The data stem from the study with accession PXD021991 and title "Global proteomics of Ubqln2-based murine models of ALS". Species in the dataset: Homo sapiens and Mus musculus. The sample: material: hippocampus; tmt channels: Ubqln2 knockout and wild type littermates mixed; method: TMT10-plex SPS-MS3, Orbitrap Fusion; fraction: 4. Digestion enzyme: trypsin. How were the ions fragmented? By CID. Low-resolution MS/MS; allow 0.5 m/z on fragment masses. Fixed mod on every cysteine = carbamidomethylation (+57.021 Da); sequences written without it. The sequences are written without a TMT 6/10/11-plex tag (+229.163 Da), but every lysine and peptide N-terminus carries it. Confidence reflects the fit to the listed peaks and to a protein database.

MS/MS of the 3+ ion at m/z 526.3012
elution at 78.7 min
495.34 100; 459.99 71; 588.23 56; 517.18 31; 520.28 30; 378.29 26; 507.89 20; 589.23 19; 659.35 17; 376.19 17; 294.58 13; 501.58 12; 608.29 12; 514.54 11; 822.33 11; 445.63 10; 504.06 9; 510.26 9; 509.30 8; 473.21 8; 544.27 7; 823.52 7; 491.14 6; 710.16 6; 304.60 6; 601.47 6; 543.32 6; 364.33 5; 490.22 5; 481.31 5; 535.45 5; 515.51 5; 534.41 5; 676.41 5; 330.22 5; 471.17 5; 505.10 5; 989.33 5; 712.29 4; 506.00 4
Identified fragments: y_3++ at 294.58, b_3++ at 304.60, y_4++ at 330.22, y_1 at 376.19, b_4++ at 378.29, b_5++ at 459.99, b_2 at 471.17, y_2-H2O at 473.21, y_2 at 491.14, b_6++ at 495.34, prec-H2O+++ at 520.28, y_3 at 588.23, y_3 isotope at 589.23, b_8++ at 601.47, b_3 at 608.29, y_4 at 659.35, y_5 at 822.33, y_5 isotope at 823.52, b_6 at 989.33
Peptide: LQHFYAPDK [secure, 99%]
Calculated mass: 1575.8815 Da | Precursor mass error: +0.2 ppm | Share of listed intensity explained: 70% | Backbone bonds with an ion: 7 of 8 | Protein: Rho guanine nucleotide exchange factor 10 (Arhgef10, Q8C033) | Residues: 991-999 | Neutral mass: 1575.882 Da | Order taken from the database: L1-Q2